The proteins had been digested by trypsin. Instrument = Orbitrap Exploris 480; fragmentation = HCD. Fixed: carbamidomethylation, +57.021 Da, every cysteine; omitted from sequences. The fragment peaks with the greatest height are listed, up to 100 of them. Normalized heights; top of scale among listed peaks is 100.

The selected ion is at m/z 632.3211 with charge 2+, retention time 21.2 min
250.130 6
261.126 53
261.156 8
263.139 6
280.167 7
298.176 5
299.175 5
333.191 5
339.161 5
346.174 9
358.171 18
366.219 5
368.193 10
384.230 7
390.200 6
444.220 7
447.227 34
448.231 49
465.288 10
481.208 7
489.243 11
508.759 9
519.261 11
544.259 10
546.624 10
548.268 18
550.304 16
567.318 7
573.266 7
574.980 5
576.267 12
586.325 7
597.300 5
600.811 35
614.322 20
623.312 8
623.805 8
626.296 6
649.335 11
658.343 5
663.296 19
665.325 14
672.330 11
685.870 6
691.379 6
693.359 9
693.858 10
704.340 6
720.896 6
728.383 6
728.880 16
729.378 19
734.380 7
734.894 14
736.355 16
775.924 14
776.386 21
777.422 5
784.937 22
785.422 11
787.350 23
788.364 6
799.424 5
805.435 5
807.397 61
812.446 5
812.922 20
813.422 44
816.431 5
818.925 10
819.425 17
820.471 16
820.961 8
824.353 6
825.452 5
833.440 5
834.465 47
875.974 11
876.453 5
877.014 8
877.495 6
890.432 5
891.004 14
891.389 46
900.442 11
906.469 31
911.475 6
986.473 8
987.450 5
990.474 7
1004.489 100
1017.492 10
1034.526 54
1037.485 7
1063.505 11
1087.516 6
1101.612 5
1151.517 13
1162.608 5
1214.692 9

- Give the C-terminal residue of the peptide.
  R, arginine.

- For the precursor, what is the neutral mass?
  1262.628 Da, i.e. (m/z − 1.00728) × 2.

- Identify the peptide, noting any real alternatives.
  TQQVAADFIDR
Chance of being right: 99%
Alternatives: none found

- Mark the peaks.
  358.171,b3
508.759,y9-18^2+
550.304,y4
623.312,precursor-18^2+
623.805,precursor-17^2+
665.325,y5
736.355,y6
807.397,y7
906.469,y8
1017.492,y9-17
1034.526,y9
Likely interfering peptide: VTYLDVEPDGR (2+, m/z 632.31): y4 444.220, y5 573.266, y6 672.330, y8 900.442, y9 1063.505